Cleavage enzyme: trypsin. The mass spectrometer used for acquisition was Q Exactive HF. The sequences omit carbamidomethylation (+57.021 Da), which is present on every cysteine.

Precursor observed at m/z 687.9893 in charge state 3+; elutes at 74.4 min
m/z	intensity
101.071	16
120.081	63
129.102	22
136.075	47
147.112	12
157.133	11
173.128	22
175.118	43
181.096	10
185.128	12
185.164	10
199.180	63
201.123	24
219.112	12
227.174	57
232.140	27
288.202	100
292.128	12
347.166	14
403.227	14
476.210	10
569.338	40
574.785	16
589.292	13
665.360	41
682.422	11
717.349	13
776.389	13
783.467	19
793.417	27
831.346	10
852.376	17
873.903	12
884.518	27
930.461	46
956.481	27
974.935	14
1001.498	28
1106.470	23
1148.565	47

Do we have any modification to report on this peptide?
Yes. Modification entry: deamidation on N3.

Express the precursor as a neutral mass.
First m/z − 1.00728, then × 3: 2060.946 Da.

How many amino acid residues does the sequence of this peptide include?
16 residues.

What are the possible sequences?
LSN[Deamidated]ERDDFQYQYVDIR, probability 0.98

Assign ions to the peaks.
Q immonium = 101.071 | F immonium = 120.081 | Y immonium = 136.075 | a2 = 173.128 | y1 = 175.118 | b2 = 201.123 | y2 = 288.202 | int(QY) = 292.128 | y3 = 403.227 | y5 = 665.360 | y6-NH3 = 776.389 | y6 = 793.417 | b7 = 831.346 | y13(2+) = 873.903 | y7 = 956.481 | y15(2+) = 974.935 | b9 = 1106.470